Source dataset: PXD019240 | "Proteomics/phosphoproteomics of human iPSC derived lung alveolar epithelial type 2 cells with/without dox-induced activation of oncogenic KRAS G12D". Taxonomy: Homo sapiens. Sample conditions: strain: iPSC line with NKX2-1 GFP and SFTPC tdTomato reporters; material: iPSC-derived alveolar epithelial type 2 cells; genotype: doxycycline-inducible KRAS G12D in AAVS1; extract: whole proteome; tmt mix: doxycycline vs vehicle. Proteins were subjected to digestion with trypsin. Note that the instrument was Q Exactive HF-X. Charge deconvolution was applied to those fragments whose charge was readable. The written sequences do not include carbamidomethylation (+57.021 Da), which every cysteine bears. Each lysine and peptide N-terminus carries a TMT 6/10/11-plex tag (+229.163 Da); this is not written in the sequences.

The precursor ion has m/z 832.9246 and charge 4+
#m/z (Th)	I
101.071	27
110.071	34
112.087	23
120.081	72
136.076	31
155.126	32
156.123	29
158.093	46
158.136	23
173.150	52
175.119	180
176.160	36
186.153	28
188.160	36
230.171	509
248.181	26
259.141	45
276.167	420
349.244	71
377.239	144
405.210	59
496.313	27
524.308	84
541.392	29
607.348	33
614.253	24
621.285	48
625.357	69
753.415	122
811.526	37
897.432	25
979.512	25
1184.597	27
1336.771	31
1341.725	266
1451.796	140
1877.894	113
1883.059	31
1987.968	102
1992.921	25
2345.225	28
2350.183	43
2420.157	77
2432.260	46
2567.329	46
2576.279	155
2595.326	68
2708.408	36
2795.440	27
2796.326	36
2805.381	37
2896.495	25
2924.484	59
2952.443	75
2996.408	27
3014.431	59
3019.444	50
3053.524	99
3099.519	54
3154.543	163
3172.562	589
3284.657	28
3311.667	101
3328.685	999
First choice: FFTQPEKDFCNDKSYISEETR
Assignment confidence: 99%
Formula: C140[13C]12H229N32[15N]3O46S
Explained intensity: 73%
Backbone bonds with an ion: 16 of 20
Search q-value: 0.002
From protein: Sister chromatid cohesion protein PDS5 homolog A (PDS5A, Q29RF7)
Residues: 1107-1127
Species: Homo sapiens
Residues the ladder does not order: P5-E6, F9-D12
Assignments: 101.07 [Q immonium]; 112.09 [R-NH3 immonium]; 120.08 [F immonium]; 136.08 [Y immonium]; 158.09 [y1-NH3]; 175.12 [y1]; 230.17 [whole tag]; 259.14 [y2-NH3]; 276.17 [y2]; 349.24 [a1]; 377.24 [b1]; 405.21 [y3]; 496.31 [a2]; 524.31 [b2]; 607.35 [b3-H2O]; 621.29 [y5]; 625.36 [b3]; 753.42 [b4]; 897.43 [y7]; 979.51 [b6]; 1336.77 [b7]; 1341.73 [y9]; 1451.80 [b8]; 1877.89 [y13]; 1987.97 [b12]; 1992.92 [y14]; 2345.23 [b13]; 2350.18 [y15]; 2432.26 [b14]; 2567.33 [a15]; 2576.28 [y17]; 2595.33 [b15]; 2708.41 [b16]; 2795.44 [b17]; 2805.38 [y19]; 2896.50 [a18]; 2924.48 [b18]; 2952.44 [y20]; 3053.52 [b19]; 3328.69 [precursor]